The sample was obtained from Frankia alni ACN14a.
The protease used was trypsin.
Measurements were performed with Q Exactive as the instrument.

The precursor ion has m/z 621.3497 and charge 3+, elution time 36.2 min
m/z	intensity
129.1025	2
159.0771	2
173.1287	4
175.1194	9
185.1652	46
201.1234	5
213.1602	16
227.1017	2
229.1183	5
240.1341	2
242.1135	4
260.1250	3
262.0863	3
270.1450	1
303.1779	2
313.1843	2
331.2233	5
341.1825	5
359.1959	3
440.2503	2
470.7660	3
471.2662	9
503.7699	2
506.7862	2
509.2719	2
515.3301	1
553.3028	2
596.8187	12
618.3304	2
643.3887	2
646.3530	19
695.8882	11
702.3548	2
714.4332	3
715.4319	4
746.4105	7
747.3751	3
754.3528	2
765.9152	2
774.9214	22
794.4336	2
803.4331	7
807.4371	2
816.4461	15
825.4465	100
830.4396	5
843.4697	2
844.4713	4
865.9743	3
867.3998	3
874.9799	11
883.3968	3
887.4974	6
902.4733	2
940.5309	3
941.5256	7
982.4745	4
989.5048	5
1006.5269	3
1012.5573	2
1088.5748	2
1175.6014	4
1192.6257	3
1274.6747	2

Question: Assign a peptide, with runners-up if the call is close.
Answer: {"IVTGTVVSVSTVTGTERR": "99%"}

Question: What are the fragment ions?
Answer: 159.0771 (TG internal), 173.1287 (VT-CO internal), 175.1194 (y1+), 185.1652 (a2+), 201.1234 (VT internal), 213.1602 (b2+), 242.1135 (TGT-H2O internal), 260.1250 (TGT internal), 331.2233 (y2+), 359.1959 (VTGT internal), 503.7699 (y9++), 553.3028 (y10++), 596.8187 (y11++), 618.3304 (y5+), 646.3530 (y12++), 695.8882 (y13++), 702.3548 (y6-NH3+), 746.4105 (y14++), 765.9152 (y15-H2O++), 774.9214 (y15++), 816.4461 (y16-H2O++), 825.4465 (y16++), 844.4713 (b17++), 865.9743 (y17-H2O++), 874.9799 (y17++), 902.4733 (y8-NH3+), 989.5048 (y9-NH3+), 1006.5269 (y9+), 1088.5748 (y10-NH3+), 1175.6014 (y11-NH3+), 1192.6257 (y11+), 1274.6747 (y12-NH3+)

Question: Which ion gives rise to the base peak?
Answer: It is y16++ at m/z 825.4465: the last 16 residues (TGTVVSVSTVTGTERR), charge 2+.

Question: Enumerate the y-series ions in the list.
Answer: y1, y2, y5, y9, y10, y11, y12, y13, y14, y15, y16 and y17.

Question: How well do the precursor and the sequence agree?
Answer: The m/z calculates to 621.3496, so the error is +0.2 ppm.